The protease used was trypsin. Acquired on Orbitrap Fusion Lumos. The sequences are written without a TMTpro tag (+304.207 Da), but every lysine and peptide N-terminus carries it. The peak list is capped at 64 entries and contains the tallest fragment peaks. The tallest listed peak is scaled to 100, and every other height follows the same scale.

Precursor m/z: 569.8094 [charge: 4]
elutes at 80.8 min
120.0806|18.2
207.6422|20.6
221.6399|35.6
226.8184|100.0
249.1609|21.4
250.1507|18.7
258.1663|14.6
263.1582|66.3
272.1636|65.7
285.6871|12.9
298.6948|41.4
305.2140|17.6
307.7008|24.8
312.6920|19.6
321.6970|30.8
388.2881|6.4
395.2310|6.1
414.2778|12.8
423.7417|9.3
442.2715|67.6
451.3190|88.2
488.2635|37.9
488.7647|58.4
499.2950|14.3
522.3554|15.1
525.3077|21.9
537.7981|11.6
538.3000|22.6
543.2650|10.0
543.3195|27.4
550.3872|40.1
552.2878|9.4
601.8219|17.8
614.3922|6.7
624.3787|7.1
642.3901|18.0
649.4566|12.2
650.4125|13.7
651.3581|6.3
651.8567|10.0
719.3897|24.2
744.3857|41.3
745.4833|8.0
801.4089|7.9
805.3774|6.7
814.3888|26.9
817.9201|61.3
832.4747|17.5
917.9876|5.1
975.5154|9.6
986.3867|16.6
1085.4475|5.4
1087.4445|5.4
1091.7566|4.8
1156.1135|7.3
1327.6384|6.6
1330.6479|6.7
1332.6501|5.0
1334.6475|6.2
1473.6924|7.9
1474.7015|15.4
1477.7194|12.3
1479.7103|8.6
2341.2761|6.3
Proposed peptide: HTVFGEVVEGMDVVK with a sodium ion in place of a proton (+21.982 Da); the site is not settled (0.90)
Neutral mass: 2275.208 Da
Assigned peaks:
m/z 451.3190: y1
m/z 442.2715: b1
m/z 263.1582: b2-H2O²⁺
m/z 272.1636: b2²⁺
m/z 817.9201: y12²⁺
m/z 744.3857: y11²⁺
m/z 550.3872: y2
m/z 488.2635: b6²⁺
m/z 221.6399: b1²⁺
m/z 321.6970: b3²⁺
m/z 543.3195: b2
m/z 814.3888: b12²⁺
m/z 525.3077: b2-H2O
m/z 312.6920: b3-H2O²⁺
m/z 120.0806: F immonium
m/z 642.3901: b3
m/z 601.8219: y8²⁺
m/z 305.2140: cleaved tag
m/z 414.2778: a1
m/z 649.4566: y3
m/z 537.7981: b7²⁺
m/z 651.8567: b9²⁺
m/z 975.5154: b6
m/z 552.2878: y7²⁺
m/z 423.7417: b5²⁺
m/z 624.3787: b3-H2O
m/z 805.3774: b12-H2O²⁺
m/z 614.3922: a3
m/z 651.3581: y9²⁺
m/z 395.2310: b4²⁺
m/z 917.9876: y14²⁺